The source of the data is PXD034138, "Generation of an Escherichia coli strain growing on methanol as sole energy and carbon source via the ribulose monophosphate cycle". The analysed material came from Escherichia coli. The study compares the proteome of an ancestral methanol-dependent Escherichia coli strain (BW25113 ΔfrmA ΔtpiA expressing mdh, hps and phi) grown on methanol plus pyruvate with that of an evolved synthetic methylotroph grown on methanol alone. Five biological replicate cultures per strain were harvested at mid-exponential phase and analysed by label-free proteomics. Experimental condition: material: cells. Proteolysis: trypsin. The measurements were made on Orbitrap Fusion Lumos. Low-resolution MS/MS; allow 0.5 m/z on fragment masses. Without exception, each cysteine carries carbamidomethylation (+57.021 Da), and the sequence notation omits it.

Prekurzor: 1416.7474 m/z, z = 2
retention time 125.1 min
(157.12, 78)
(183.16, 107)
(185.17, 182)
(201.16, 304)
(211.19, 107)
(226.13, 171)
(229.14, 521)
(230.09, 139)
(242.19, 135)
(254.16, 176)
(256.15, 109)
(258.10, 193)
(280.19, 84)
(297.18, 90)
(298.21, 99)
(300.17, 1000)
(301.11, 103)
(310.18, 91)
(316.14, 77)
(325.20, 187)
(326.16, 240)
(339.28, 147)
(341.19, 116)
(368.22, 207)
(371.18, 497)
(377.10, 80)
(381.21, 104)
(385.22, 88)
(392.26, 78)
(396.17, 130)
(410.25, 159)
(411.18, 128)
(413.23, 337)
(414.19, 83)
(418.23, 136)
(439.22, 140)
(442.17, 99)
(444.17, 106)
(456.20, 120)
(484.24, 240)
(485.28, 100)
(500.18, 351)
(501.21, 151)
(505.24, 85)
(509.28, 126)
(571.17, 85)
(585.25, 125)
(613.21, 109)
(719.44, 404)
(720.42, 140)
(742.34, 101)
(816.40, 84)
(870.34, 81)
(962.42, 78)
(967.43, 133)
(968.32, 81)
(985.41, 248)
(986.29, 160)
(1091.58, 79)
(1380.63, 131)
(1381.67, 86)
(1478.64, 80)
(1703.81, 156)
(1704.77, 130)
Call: DLALAYSPGVAAPCLEIEKDPLKAYK
Confidence in the match: 90%
PTMs: only the fixed ones | Elemental formula: C129H206N30O39S | Mass error: +0.8 ppm | Intensity explained: 43% | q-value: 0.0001 | Protein: NADP-dependent malic enzyme (maeB, P76558) | Protein positions: 34-59 | Order not shown by the fragments: D1-L2, Y6-A12, P13-I17, K19-D20, P21-L22, Y25-K26
What each peak is:
300.17,b3
229.14,b2
719.44,y6
413.23,b4
201.16,a2
484.24,b5
1703.81,y14
720.42,y6 13C
396.17,b4-NH3
1704.77,y14 13C
509.28,y4
456.20,a5
211.19,b2-H2O
381.21,y3
485.28,b5 13C
310.18,y2
385.22,a4
816.40,y7-H2O
414.19,b4 13C
870.34,b9-H2O
1091.58,y9
962.42,y8